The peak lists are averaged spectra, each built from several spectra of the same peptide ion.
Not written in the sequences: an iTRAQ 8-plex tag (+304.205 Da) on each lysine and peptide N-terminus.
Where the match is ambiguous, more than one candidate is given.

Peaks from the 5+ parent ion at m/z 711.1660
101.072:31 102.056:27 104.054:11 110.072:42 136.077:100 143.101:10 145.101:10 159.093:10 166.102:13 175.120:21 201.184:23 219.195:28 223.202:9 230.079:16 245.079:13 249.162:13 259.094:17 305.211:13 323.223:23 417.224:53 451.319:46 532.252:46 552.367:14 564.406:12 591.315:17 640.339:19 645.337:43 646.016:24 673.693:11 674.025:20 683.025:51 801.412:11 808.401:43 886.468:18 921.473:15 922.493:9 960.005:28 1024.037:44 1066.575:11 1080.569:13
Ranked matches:
  RFPLHEMRDDVAFQIINDELYLDGNAR (confidence 90%)
Theoretical neutral mass: 3550.7934 Da; Bonds covered: 11 of 26; Order not fixed by the main ion series: R1-D10, V11-A12, I16-E19, G24-A26
Labelled peaks: 101.072: immonium Q, 102.056: immonium E, 104.054: immonium M, 110.072: immonium H, 136.077: immonium Y, 175.120: y1, 230.079: ND internal, 245.079: DE internal, 305.211: intact tag, 417.224: y4, 532.252: y5, 591.315: b12³⁺, 640.339: b13³⁺, 645.337: y6, 683.025: b14³⁺, 801.412: b10²⁺, 808.401: y7, 886.468: b12²⁺, 921.473: y8, 960.005: b13²⁺, 1024.037: b14²⁺, 1080.569: b15²⁺

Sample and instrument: The origin of the sample is Escherichia coli. Dissociation method: HCD.